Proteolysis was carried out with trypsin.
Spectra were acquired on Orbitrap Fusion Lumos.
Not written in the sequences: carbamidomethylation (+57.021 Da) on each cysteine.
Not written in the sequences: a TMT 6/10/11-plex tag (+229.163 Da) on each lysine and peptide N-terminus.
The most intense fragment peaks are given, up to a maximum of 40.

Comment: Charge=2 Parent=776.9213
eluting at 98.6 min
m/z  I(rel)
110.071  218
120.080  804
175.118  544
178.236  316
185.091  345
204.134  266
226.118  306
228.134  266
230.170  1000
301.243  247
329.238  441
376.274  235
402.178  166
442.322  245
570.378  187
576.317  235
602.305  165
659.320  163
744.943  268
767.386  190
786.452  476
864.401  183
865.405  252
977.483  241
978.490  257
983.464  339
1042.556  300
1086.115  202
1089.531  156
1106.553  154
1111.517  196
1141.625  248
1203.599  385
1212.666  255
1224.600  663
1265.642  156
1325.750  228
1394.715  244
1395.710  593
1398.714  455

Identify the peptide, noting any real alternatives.
VLQSEFCTAIR (secure)

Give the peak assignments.
Imm-F (120.080); y1 (175.118); whole tag (230.170); a1 (301.243); b1 (329.238); b2 (442.322); b3 (570.378); y5-H2O (602.305); y6 (767.386); b5 (786.452); y8 (983.464); y9 (1111.517); y10 (1224.600); b9 (1265.642)